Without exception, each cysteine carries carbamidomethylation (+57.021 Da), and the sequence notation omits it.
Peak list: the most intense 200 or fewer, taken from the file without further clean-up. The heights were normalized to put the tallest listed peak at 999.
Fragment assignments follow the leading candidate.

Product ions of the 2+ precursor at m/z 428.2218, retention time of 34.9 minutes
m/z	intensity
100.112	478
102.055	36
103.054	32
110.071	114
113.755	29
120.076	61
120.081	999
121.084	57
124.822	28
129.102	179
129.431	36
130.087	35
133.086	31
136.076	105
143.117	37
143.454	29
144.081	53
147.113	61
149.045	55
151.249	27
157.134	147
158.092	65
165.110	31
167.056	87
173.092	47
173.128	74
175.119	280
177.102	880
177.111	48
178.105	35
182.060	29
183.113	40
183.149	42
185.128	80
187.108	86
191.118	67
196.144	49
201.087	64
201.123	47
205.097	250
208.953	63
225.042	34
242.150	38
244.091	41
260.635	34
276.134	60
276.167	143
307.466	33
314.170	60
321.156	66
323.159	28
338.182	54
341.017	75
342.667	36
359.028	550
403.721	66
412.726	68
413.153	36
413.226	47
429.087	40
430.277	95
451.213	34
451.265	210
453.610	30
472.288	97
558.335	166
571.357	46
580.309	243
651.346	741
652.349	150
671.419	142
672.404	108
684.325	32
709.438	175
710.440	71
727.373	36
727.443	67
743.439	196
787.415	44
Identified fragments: 175.119 y(1), 338.182 y(2), 451.265 y(3), 580.309 y(4), 651.346 y(5), 205.097 b(2), 276.134 b(3), 158.092 y(1)-17, 321.156 y(2)-17, 177.102 a(2), 173.092 internal AE-28, 201.087 internal AE, 314.170 internal AEL, 102.055 immonium E, 120.081 immonium F, 136.076 immonium Y, 121.084 immonium F 13C, 178.105 a(2) 13C, 652.349 y(5) 13C
First choice: GFAELYR
Estimated confidence: 0.98
PTMs: none | Theoretical neutral mass: 854.4287 Da | Precursor mass error: +0.5 ppm | Intensity explained: 48% | Backbone bonds with an ion: 5 of 6 | Taxon: Mycobacterium tuberculosis | Observed mass: 854.429 Da

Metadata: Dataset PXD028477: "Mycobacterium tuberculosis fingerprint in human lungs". Organisms in this study: Homo sapiens and Mycobacterium tuberculosis H37Rv. Sample conditions: material: exhaled breath condensate; extract: total protein, trypsin digest. Protease for the digest: trypsin. What were the spectra measured on? Q Exactive HF-X.